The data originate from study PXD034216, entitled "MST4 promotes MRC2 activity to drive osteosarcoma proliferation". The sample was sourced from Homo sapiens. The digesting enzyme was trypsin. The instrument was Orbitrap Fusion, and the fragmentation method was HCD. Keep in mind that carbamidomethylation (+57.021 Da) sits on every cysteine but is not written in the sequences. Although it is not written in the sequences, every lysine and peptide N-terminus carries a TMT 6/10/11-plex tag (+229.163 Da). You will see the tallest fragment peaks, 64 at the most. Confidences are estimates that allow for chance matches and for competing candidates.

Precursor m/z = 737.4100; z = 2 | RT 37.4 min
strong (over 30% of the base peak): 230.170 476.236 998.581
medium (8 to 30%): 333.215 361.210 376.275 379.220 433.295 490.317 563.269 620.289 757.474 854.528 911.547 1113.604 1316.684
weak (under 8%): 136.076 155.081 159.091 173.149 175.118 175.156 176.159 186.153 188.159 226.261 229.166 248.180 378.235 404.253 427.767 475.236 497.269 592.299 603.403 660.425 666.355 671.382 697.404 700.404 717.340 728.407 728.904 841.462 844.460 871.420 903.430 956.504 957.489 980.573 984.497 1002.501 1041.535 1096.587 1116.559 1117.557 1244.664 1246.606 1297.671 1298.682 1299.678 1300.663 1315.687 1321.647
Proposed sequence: MN[Deamidated]SGPPGLGGK
Assignment confidence: 99%
Not ruled out: n/a
Mods: deamidation on N2
Chemical formula: C58[13C]8H110N14[15N]2O19S
Mass error: -0.6 ppm
Cleavages seen: 10 of 10
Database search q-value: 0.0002
Taxon: Homo sapiens
Residues whose order the peaks leave open: none
Fragment annotation: 376.275 [y_1 +K] | 433.295 [y_2 +G] | 490.317 [y_3 +G] | 603.403 [y_4 +L] | 660.425 [y_5 +G] | 757.474 [y_6 +P] | 854.528 [y_7 +P] | 427.767 [y_7^2] | 911.547 [y_8 +G] | 998.581 [y_9 +S] | 1113.604 [y_10 +N[Deamidated]] | 361.210 [b_1 +M] | 476.236 [b_2 +N[Deamidated]] | 563.269 [b_3 +S] | 620.289 [b_4 +G] | 717.340 [b_5 +P] | 871.420 [b_7 +PG] | 984.497 [b_8 +L] | 980.573 [y_9-H2O] | 1096.587 [y_10-NH3] | 333.215 [a_1] | 592.299 [a_4] | 956.504 [a_8] | 728.407 [parent-H2O^2] | 155.081 [internal GP] | 230.170 [tag ion] | 728.904 [parent-H2O^2 isotope]